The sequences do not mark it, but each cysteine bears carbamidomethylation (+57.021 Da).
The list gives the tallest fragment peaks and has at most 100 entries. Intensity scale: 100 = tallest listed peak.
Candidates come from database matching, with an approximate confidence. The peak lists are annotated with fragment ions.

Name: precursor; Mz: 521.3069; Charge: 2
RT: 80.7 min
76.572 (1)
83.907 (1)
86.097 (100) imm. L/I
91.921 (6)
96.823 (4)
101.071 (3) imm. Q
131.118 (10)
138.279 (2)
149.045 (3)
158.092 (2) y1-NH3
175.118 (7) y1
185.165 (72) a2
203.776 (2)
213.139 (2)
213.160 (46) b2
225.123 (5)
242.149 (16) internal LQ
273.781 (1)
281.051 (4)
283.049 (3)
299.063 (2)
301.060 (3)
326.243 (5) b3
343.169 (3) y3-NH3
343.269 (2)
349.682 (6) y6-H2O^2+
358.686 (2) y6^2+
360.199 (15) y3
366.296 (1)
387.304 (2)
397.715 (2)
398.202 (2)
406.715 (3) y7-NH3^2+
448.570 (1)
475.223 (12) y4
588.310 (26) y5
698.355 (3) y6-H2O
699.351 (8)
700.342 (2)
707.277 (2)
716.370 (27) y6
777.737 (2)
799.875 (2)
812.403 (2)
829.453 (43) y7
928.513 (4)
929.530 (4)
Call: VLLQIDNAR (prob. 0.80); else IVLQIDNAR (prob. 0.15)
The fragments do not clearly separate these candidates.
Measured neutral mass: 1040.599 Da

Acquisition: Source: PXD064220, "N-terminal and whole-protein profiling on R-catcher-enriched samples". Recorded for this sample: organism: Homo sapiens; material: cell line lysate, R-catcher-enriched proteins; treatment: R-catcher pull-down (N-terminal arginylation binder); extract: whole-protein tryptic digest, high-pH RPLC fractionated; fraction: high-pH fraction 10. Digestion: trypsin. Tandem mass spectra were obtained on Q Exactive by means of HCD fragmentation.